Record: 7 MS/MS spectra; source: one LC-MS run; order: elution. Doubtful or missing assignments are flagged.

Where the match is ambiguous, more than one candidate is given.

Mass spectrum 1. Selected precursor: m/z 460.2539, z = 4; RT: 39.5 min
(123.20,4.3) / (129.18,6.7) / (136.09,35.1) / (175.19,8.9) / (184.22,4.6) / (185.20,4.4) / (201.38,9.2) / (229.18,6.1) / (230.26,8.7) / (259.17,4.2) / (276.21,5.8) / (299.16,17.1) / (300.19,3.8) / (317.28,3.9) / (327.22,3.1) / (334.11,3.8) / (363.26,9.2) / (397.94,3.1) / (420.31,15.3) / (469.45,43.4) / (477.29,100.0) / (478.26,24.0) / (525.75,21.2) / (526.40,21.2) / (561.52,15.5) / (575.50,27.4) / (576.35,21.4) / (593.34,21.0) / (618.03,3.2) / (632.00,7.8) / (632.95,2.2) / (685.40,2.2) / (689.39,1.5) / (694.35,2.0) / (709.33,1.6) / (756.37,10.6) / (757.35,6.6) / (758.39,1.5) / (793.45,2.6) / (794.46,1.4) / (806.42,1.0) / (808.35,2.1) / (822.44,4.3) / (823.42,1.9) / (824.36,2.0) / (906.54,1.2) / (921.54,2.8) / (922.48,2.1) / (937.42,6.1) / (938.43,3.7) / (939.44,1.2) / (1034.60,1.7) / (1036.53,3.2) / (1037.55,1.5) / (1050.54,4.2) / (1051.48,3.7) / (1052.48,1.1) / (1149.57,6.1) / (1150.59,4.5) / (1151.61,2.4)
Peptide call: M[Oxidation]D[Dehydrated]KAKIHDIVLVGGSTR
How sure: about even
Close rivals: M[Oxidation]DKAKIHD[Dehydrated]IVLVGGSTR, less likely
Too few site-determining ions to place the modification firmly.
What each peak is under the best match: y1 (175.19), y2-NH3 (259.17), y2 (276.21), y3 (363.26), y4 (420.31), b8++ (469.45), y5 (477.29), y5 isotope (478.26), b9++ (525.75), b10++ (575.50), y6 (576.35), b11++ (632.00), b6 (685.40), y7 (689.39), b7 (822.44), b7 isotope (823.42), b8 (937.42), b8 isotope (938.43), b9 (1050.54), b10 (1149.57), b10 isotope (1150.59)

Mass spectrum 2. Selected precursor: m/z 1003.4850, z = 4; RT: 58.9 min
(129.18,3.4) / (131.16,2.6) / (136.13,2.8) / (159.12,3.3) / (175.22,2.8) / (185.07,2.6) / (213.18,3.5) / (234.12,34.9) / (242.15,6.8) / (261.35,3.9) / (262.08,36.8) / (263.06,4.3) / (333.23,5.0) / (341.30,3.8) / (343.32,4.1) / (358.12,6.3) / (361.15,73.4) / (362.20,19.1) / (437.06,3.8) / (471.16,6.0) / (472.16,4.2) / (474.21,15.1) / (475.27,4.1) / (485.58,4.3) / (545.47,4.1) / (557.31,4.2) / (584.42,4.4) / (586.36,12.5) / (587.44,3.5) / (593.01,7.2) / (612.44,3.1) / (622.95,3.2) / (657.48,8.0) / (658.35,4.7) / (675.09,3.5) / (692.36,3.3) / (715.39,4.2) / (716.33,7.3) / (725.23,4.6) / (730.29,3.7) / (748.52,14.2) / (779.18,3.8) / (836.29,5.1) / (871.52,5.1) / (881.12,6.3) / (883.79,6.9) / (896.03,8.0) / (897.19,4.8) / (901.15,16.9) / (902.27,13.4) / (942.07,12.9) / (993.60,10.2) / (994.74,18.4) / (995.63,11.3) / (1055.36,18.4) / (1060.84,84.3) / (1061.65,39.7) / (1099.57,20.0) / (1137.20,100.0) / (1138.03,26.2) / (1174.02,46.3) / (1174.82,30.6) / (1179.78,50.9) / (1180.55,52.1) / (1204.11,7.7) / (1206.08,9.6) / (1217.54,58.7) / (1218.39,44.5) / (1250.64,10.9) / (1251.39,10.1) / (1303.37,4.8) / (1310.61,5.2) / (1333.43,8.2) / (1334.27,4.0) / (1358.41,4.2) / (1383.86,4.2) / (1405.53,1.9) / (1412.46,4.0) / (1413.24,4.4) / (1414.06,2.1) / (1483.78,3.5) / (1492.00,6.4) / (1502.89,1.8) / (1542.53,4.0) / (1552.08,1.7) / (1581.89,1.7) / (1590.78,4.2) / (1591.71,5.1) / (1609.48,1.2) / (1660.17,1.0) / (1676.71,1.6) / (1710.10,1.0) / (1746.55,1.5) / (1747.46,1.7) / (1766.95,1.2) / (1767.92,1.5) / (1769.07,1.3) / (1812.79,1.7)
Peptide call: NFVIQGGDPTGTGTGGESYWGKPFKDEFRPNLSHTGR picked at isotope +1
How sure: about even
Close rivals: NFVIQGGDPTGTGTGGESYWGKPFKDEFRPN[Deamidated]LSHTGR, less likely
What each peak is under the best match: immonium Y (136.13), immonium W (159.12), y1 (175.22), a2 (234.12), b2 (262.08), b3 (361.15), b3 isotope (362.20), b4 (474.21), b4 isotope (475.27), y5 (557.31), y10++ (593.01), y11++ (657.48), b7 (716.33), y15++ (901.15), y25+++ (942.07), y17++ (993.60), y27+++ (994.74), y29+++ (1060.84), y32+++ (1137.20), y33+++ (1179.78), y34+++ (1217.54), y35+++ (1250.64), y23++ (1333.43), y24++ (1383.86), y25++ (1412.46)

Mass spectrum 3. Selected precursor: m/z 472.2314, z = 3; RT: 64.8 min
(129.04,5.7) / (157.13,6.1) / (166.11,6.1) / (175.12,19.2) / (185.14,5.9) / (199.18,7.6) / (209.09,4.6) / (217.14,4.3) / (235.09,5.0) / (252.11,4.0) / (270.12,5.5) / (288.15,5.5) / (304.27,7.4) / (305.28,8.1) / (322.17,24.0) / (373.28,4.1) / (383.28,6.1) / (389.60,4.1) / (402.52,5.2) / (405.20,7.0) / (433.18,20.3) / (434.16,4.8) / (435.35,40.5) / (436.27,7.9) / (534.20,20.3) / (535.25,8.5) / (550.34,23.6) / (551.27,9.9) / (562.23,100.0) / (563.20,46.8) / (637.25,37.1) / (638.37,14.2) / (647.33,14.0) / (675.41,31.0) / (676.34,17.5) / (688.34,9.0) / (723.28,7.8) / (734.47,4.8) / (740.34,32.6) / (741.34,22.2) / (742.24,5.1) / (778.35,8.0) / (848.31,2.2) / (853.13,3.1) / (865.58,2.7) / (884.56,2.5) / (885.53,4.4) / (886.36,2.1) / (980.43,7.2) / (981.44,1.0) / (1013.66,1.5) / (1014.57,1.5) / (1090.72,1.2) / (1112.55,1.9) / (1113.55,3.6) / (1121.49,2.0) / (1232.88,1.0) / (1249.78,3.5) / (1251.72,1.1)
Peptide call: RFEELCSDLFR
How sure: highly likely
Close rivals: none close
What each peak is: a1 (129.04), y1-H2O (157.13), y1 (175.12), b3++ (217.14), y2 (322.17), b6++ (389.60), a3 (405.20), b3 or b7++ (433.18), y3 (435.35), y3 isotope (436.27), a4 (534.20), y4 (550.34), y4 isotope (551.27), b4 (562.23), b4 isotope (563.20), y5 (637.25), y5 isotope (638.37), a5 (647.33), b5 (675.41), b5 isotope (676.34), y6-NH3 (723.28), y6 (740.34), b6 (778.35), b7-NH3 (848.31), b8 (980.43), b8 isotope (981.44)

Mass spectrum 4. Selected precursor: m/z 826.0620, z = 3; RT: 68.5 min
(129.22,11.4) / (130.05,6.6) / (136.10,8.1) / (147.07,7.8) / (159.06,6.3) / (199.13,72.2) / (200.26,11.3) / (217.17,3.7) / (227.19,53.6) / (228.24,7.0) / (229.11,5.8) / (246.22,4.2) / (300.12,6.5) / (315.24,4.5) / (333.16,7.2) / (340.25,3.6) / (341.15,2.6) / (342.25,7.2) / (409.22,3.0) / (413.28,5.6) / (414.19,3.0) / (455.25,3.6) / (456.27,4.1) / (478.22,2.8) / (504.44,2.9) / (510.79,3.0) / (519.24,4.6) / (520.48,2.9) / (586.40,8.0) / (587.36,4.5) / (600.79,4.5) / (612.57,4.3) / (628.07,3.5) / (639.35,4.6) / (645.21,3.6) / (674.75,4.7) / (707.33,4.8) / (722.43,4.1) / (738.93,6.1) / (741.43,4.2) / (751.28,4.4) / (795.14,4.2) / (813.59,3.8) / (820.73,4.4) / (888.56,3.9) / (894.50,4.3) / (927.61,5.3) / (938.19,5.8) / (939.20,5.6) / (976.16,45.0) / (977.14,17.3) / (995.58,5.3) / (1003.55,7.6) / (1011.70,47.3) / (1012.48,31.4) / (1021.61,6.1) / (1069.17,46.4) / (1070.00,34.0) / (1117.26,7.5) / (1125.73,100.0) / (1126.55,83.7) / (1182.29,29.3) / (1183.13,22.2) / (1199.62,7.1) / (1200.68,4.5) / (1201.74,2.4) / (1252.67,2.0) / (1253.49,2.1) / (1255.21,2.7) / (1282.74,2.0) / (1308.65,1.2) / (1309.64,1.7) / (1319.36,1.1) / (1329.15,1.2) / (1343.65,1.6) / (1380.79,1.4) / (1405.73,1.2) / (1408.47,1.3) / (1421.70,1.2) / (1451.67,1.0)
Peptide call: ILLDAPCSGM[+15.9949]GQRPNMACT[-18.0106]WSVK
How sure: less likely
Close rivals: ILLDAPCSGMGQRPNM[+15.9949]ACT[-18.0106]WSVK, less likely; ILLDAPCS[-18.0106]GM[+15.9949]GQRPNMACTWSVK, less likely
Too few site-determining ions to place the modification firmly.
What each peak is under the best match: y1-H2O (129.22), y1 (147.07), immonium W (159.06), a2 (199.13), b2 (227.19), y2 (246.22), y3-H2O (315.24), y3 (333.16), b3 (340.25), b4 (455.25), y4 (519.24), y17++ (927.61), y18++ (976.16), y19++ (1011.70), y9 (1021.61), y20++ (1069.17), y21++ (1125.73), y22++ (1182.29)

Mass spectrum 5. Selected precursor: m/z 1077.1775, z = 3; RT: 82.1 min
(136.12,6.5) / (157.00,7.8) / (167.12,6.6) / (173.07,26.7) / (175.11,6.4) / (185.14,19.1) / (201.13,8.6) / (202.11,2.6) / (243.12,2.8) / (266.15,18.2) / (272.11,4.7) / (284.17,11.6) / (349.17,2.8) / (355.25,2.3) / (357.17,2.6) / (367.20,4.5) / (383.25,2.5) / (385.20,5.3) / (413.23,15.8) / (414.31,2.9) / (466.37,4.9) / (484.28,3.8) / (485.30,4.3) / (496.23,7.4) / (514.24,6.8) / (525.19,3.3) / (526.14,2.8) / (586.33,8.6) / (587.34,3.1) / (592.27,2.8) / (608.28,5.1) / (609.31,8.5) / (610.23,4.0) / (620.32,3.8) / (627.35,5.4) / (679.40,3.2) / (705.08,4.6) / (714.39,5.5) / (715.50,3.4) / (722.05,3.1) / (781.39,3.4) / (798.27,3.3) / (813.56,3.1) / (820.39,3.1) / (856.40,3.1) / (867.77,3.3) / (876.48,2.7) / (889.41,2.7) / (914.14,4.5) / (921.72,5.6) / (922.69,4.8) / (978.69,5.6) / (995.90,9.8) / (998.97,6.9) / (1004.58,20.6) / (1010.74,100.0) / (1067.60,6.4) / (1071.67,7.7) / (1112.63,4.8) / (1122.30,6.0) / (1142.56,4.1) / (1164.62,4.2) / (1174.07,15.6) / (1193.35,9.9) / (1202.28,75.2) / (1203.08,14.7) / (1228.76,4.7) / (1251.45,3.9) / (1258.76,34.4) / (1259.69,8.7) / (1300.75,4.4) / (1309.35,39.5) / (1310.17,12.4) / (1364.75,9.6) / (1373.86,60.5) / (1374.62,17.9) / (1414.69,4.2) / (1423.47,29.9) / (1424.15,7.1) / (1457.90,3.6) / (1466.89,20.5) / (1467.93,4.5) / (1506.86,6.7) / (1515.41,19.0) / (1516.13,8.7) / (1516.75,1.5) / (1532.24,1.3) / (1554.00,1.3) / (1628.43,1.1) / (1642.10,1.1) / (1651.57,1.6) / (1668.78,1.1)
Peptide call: SLPSVETLGCTSVICSDKTGT[-18.0106]LTTNQM[+15.9949]SVCR
How sure: less likely
Close rivals: SLPSVETLGCTSVICSDKTGTLT[-18.0106]TNQM[+15.9949]SVCR, less likely; SLPSVETLGCTSVICSDKTGTLTT[-18.0106]NQM[+15.9949]SVCR, less likely
Too few site-determining ions to place the modification firmly.
What each peak is under the best match: a2 (173.07), y1 (175.11), b2 (201.13), b4-H2O (367.20), b4 (385.20), b5 (484.28), y17-H2O+++ or y17-NH3+++ (609.31), b7 (714.39), b7 isotope (715.50), y18++ (978.69), y29-H2O+++ (1004.58), y29+++ (1010.74), y21++ (1122.30), y23-H2O++ or y23-NH3++ (1193.35), y23++ (1202.28), y11 (1251.45), y24++ (1258.76), y25++ (1309.35), y26-H2O++ (1364.75), y26++ (1373.86), y27++ (1423.47), y28++ (1466.89), y29++ (1515.41)

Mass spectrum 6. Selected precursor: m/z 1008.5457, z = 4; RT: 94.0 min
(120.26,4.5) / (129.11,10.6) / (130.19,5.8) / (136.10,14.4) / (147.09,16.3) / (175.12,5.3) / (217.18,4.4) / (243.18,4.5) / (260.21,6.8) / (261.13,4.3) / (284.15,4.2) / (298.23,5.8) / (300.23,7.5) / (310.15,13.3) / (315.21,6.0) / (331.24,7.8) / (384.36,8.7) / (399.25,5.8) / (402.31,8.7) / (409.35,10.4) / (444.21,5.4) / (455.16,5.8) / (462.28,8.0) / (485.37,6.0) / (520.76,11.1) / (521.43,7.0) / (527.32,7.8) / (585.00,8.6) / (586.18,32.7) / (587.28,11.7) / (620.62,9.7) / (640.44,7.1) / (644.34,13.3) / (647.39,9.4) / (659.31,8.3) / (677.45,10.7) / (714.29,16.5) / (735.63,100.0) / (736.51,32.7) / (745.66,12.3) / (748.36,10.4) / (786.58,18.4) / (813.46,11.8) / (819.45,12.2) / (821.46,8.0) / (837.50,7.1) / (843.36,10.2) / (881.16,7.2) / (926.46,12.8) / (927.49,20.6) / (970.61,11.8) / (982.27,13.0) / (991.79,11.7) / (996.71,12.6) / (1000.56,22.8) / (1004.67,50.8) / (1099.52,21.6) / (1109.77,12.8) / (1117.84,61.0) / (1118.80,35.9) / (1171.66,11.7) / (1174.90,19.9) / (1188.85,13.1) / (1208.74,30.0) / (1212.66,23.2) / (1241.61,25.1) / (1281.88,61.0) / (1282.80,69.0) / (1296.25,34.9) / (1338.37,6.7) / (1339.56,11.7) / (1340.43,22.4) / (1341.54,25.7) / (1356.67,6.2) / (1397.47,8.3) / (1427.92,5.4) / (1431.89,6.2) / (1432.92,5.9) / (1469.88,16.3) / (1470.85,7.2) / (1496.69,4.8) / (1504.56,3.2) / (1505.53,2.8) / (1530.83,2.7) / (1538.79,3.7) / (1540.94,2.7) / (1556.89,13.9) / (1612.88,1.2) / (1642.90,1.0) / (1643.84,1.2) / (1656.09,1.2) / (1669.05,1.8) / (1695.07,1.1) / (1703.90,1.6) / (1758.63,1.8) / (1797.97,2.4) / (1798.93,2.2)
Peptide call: KDGNASGTT[-18.0106]LLEALDCILPPTRPTDKPLRLPLQDVYK
How sure: less likely
Close rivals: KDGNASGT[-18.0106]TLLEALDCILPPTRPTDKPLRLPLQDVYK, less likely; KDGNAS[-18.0106]GTTLLEALDCILPPTRPTDKPLRLPLQDVYK, less likely
Too few site-determining ions to place the modification firmly.
What each peak is under the best match: y1-H2O (129.11), immonium Y (136.10), y1 (147.09), b3-NH3 (284.15), y2 (310.15), y3 (409.35), b11++ (520.76), b14++ (677.45), b8-NH3 (714.29), y12++ (735.63), y19+++ (745.66), y6-NH3 (748.36), b16++ (786.58), b17++ or y14++ (843.36), b10 (927.49), b20++ (996.71), y19++ (1117.84), b34+++ (1208.74), a13 (1212.66), b35+++ (1241.61), b25++ (1281.88), y23++ (1339.56), y25++ (1431.89), y12 (1469.88), y12 isotope (1470.85), b18 (1797.97), b18 isotope (1798.93)

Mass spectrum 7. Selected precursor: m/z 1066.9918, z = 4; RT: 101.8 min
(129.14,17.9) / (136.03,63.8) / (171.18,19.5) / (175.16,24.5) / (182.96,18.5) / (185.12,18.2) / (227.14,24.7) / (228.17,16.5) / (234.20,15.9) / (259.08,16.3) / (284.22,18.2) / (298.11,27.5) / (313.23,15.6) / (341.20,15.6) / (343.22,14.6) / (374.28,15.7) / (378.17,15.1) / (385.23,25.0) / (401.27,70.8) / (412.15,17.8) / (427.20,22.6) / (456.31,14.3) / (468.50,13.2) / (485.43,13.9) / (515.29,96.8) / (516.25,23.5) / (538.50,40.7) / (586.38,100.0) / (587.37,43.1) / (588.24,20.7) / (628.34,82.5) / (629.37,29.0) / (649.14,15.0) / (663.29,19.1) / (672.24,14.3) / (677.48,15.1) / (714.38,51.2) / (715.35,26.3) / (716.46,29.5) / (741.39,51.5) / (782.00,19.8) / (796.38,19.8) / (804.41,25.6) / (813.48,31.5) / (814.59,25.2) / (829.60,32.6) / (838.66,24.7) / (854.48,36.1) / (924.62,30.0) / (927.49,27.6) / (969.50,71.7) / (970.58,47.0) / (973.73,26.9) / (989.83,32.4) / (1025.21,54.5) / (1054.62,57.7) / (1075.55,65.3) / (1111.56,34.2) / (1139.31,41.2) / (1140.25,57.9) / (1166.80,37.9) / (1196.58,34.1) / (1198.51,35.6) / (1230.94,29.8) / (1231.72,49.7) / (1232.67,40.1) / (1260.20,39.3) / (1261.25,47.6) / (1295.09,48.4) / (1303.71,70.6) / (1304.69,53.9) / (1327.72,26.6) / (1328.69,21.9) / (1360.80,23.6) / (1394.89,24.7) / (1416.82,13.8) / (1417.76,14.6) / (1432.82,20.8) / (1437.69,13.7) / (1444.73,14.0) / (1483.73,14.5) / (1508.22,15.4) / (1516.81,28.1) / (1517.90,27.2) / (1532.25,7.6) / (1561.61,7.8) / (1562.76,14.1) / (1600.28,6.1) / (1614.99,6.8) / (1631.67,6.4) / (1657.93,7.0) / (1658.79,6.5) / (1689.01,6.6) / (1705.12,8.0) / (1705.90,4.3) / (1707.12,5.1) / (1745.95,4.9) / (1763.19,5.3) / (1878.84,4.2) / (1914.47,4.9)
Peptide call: AVLQWTKHDDSSDNFCEADDIQSPEAEYVDLLLNPER picked at isotope +2
How sure: about even
Close rivals: AVLQWTKHDDSSDN[+0.9840]FCEADDIQSPEAEYVDLLLNPER picked at isotope +1, less likely
Either deamidation, or the instrument picked a heavier isotope.
Protein match: ERO1-like protein alpha (ERO1A, Q96HE7)
Residues: 151-187
What each peak is under the best match: immonium Y (136.03), b2 (171.18), y1 (175.16), b3 (284.22), y3 (401.27), b4 (412.15), y8++ (485.43), y4 (515.29), y4 isotope (516.25), y5 (628.34), y5 isotope (629.37), y12++ (716.46), y6 (741.39), y14++ (829.60), y7 (854.48), b16++ (924.62), y8 (969.50), y8 isotope (970.58), b20++ (1139.31), y10 (1231.72), y10 isotope (1232.67), y22++ or b22++ (1260.20), b23++ (1303.71), y11 (1360.80), b25++ (1416.82), b13 (1483.73), b27++ (1516.81), y14 (1657.93), y14 isotope (1658.79), b30++ (1705.12)

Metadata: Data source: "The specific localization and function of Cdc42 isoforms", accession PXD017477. Organism(s): Homo sapiens. Sample conditions: strain: HEK; material: cell lysate; extract: GFP-Trap immunoprecipitation, on-bead trypsin/LysC digest; time: 2 days after transfection. Proteins were subjected to digestion with trypsin. Instrument: Orbitrap Fusion (fragmentation by HCD). The fragment scans are low resolution (about ±0.5 m/z).